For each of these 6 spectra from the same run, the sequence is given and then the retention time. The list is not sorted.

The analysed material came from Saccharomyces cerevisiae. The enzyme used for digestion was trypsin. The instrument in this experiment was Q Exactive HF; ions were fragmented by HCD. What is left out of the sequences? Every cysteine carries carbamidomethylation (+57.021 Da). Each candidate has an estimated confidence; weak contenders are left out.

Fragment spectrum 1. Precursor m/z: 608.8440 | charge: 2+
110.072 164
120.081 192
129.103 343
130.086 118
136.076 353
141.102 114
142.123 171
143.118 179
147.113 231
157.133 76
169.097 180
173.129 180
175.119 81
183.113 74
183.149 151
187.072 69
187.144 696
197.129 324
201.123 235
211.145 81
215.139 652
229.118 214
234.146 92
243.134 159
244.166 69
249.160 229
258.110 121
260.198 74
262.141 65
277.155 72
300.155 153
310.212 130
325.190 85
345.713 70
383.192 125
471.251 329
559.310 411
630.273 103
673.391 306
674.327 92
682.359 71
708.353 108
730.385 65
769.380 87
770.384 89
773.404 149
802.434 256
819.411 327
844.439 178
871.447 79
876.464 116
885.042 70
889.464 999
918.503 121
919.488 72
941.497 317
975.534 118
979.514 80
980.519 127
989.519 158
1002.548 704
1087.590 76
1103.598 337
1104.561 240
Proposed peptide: ITLSEGNEILK 99%
Labelled peaks: y1-H2O at 129.103, y1-NH3 at 130.086, y1 at 147.113, a2 at 187.144, b2-H2O at 197.129, b2 at 215.139, y2 at 260.198, b3-H2O at 310.212, y6 at 673.391, y7 at 802.434, y8-H2O at 871.447, y8 at 889.464, y9 at 1002.548, y10 at 1103.598
Recorded at 24.1 min

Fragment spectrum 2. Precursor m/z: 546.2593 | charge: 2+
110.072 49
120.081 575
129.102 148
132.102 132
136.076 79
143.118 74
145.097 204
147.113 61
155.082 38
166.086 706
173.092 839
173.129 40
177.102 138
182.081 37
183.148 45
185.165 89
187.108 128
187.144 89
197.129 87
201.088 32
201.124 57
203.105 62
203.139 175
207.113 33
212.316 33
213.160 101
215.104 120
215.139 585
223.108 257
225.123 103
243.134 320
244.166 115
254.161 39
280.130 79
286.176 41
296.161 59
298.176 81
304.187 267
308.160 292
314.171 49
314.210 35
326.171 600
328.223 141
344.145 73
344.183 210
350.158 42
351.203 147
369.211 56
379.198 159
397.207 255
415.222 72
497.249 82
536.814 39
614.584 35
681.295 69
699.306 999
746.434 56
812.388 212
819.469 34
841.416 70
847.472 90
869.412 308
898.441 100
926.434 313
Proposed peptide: RPGADSDIGGF 99%
Labelled peaks: imm(F) at 120.081, y1 at 166.086, y2 at 223.108, b2 at 254.161, y3 at 280.130, b7++ at 350.158, b5 at 497.249, b7-H2O at 681.295, b7 at 699.306, b8 at 812.388, a9 at 841.416, b9 at 869.412, a10 at 898.441, b10 at 926.434
Recorded at 16.7 min

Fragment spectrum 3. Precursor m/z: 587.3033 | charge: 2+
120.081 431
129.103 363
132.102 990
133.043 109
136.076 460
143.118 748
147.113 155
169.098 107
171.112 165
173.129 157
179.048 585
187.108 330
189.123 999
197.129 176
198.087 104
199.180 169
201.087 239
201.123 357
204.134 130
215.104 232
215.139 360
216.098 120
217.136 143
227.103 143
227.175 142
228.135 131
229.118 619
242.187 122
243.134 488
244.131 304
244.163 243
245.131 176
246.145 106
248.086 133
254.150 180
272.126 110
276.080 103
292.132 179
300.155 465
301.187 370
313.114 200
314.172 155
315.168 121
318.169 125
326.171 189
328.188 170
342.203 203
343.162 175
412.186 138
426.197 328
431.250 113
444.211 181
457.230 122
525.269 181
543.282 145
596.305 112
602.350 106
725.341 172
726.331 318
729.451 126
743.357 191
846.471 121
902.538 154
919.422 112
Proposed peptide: LDNTVAEIEGL 99%
Labelled peaks: y1 at 132.102, y2-H2O at 171.112, y2 at 189.123, a2 at 201.123, b2 at 229.118, y3-H2O at 300.155, int AEI at 314.172, a3 at 315.168, y3 at 318.169, b3 at 343.162, b4-H2O at 426.197, y4 at 431.250, b4 at 444.211, b5-H2O at 525.269, b5 at 543.282, b6-H2O at 596.305, b7-H2O at 725.341, b7-NH3 at 726.331, b7 at 743.357
Recorded at 44.0 min

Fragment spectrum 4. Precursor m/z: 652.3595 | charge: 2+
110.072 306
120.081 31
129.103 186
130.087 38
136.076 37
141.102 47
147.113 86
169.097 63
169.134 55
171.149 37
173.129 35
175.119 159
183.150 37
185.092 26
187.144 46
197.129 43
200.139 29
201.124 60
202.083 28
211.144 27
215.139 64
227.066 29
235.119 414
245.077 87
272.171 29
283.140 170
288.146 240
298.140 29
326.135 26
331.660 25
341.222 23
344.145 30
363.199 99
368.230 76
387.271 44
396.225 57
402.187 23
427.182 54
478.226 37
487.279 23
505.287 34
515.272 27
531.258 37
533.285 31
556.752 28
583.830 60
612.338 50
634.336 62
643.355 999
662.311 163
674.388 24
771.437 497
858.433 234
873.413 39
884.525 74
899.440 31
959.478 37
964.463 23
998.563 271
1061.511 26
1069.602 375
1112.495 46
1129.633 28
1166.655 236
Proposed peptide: HPANLPASEVLR 99%
Labelled peaks: imm(H) at 110.072, int PA-CO at 141.102, int PA at 169.097, y1 at 175.119, int LP-CO at 183.150, int LP at 211.144, b2 at 235.119, int PAN at 283.140, b3-H2O at 288.146, y3 at 387.271, int PANL at 396.225, b4-H2O at 402.187, a5 at 505.287, b5-H2O at 515.272, b5 at 533.285, y11++ at 583.830, p-H2O++ at 643.355, y6 at 674.388, y7 at 771.437, y8 at 884.525, b9-H2O at 899.440, y9 at 998.563, y10 at 1069.602, y11 at 1166.655
Recorded at 11.6 min

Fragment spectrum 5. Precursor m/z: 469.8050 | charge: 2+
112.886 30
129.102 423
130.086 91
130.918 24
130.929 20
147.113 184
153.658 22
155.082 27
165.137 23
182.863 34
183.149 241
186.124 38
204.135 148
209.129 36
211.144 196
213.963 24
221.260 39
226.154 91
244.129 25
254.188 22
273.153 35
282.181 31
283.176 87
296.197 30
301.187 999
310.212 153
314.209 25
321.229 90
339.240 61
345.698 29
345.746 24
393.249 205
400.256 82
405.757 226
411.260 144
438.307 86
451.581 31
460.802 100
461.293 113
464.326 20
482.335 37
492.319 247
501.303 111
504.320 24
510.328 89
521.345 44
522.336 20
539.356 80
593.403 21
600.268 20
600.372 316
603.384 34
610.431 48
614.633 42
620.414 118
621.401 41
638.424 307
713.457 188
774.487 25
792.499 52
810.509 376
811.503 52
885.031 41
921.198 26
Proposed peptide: KPIVTVPGK 99%
Labelled peaks: y1-H2O at 129.102, y1-NH3 at 130.086, y1 at 147.113, int PG at 155.082, y2-H2O at 186.124, y2 at 204.135, b2-NH3 at 209.129, b4-NH3++ at 211.144, b2 at 226.154, y3-H2O at 283.176, int IVT-H2O at 296.197, y3 at 301.187, int PIV at 310.212, int IVT at 314.209, b3-H2O at 321.229, b3 at 339.240, y4 at 400.256, y8++ at 405.757, int PIVT at 411.260, b4 at 438.307, p-H2O++ at 460.802, p-NH3++ at 461.293, y5 at 501.303, int PIVTV at 510.328, b5-H2O at 521.345, b5 at 539.356, y6 at 600.372, a6 at 610.431, b6-H2O at 620.414, b6-NH3 at 621.401, b6 at 638.424, y7 at 713.457, b8-H2O at 774.487, b8 at 792.499, y8 at 810.509
Recorded at 7.9 min

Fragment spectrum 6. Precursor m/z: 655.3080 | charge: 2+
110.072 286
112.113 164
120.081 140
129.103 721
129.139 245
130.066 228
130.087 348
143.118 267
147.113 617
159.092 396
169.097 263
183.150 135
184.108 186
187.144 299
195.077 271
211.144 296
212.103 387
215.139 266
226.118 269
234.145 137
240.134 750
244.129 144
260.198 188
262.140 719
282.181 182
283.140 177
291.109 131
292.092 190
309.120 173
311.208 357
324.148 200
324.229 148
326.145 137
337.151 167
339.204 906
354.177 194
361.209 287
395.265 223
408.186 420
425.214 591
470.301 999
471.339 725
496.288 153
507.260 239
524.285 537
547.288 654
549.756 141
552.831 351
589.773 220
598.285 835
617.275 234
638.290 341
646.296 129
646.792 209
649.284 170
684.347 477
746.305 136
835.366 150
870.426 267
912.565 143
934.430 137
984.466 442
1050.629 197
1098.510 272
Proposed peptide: NPNNWHWVDK 99%
Labelled peaks: imm(H) at 110.072, y1-H2O at 129.103, y1-NH3 at 130.087, y1 at 147.113, imm(W) at 159.092, a2 at 184.108, b2-NH3 at 195.077, b2 at 212.103, y2-H2O at 244.129, y2 at 262.140, b3-NH3 at 309.120, b3 at 326.145, y3 at 361.209, y4 at 547.288, y8++ at 549.756, y9-NH3++ at 589.773, y9++ at 598.285, p-H2O++ at 646.296, p-NH3++ at 646.792, int PNNWH at 649.284, y5 at 684.347, b6-NH3 at 746.305, int PNNWHW at 835.366, y6 at 870.426, y7 at 984.466, y8 at 1098.510
Recorded at 13.4 min